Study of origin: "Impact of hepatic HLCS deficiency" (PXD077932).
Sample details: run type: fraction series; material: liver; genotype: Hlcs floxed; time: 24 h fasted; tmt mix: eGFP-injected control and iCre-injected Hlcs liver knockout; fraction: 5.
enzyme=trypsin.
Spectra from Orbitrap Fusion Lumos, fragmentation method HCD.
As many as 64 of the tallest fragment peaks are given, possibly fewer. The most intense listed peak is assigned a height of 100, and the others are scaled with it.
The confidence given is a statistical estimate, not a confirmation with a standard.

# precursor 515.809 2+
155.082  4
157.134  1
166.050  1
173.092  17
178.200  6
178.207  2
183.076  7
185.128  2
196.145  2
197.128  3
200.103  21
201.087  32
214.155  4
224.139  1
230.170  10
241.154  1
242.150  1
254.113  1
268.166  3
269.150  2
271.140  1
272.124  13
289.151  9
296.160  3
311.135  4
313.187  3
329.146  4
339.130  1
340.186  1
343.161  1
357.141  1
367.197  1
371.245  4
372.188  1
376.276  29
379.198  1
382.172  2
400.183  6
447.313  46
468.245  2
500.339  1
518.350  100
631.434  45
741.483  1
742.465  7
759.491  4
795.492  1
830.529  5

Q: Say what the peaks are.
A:
- 157.134: internal IA-CO
- 173.092: a2
- 183.076: b2-H2O
- 185.128: internal IA
- 200.103: internal AQ
- 201.087: b2
- 214.155: internal QI-CO
- 230.170: intact tag
- 242.150: internal QI
- 254.113: b3-H2O
- 272.124: b3
- 311.135: internal EAQ-H2O
- 313.187: internal AQI
- 329.146: internal EAQ
- 372.188: a4
- 376.276: y1
- 382.172: b4-H2O
- 400.183: b4
- 447.313: y2
- 500.339: y3-H2O
- 518.350: y3
- 631.434: y4
- 742.465: y5-NH3
- 759.491: y5
- 830.529: y6

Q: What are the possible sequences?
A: AEAQIAAK[+229.1629]
Conf.: 99%
Alternatives: none